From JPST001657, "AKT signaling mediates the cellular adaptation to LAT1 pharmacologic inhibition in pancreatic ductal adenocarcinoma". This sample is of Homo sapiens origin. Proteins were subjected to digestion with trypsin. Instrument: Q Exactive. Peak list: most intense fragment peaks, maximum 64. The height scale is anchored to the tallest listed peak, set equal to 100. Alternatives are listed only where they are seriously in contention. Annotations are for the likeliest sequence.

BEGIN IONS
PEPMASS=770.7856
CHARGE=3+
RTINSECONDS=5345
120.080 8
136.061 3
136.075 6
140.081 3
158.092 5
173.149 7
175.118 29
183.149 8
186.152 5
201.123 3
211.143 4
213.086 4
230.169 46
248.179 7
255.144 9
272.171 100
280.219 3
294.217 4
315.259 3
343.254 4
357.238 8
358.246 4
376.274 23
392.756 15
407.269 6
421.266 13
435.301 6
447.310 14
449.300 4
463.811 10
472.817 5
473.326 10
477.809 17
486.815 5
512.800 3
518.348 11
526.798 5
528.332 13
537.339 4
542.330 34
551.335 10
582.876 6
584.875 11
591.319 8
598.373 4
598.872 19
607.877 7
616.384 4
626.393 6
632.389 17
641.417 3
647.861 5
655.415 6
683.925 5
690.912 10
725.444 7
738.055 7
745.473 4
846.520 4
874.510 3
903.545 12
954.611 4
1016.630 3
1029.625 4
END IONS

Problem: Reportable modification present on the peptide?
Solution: Yes, the peptide is modified: a TMT 6/10/11-plex tag on the N-terminus, a TMT 6/10/11-plex tag on K1, phosphorylation on S3 and a TMT 6/10/11-plex tag on K15.

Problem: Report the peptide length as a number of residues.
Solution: 15 amino acid residues.

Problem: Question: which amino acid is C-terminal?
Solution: Residue: lysine (K).

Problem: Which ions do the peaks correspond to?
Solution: {"230.169": "intact tag", "294.217": "b1++", "358.246": "b2++", "376.274": "y1", "392.756": "b3-H3PO4++", "447.310": "y2", "449.300": "b4-H3PO4++", "477.809": "b5-H3PO4++", "518.348": "y3", "526.798": "b5++", "542.330": "b6-H3PO4++", "591.319": "b6++", "598.872": "b7-H3PO4++", "632.389": "y4", "647.861": "b7++", "655.415": "b8-H3PO4++", "683.925": "b9-H3PO4++", "745.473": "y5", "846.520": "y6", "903.545": "y7", "954.611": "b5-H3PO4", "1016.630": "y8"}

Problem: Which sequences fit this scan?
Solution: [TMT6plex]-K[TMT6plex]QS[Phospho]LGELIGTLNAAK[TMT6plex]
Probability correct: 99%
Alternative assignments: none found

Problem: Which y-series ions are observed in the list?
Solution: y1, y2, y3, y4, y5, y6, y7 and y8.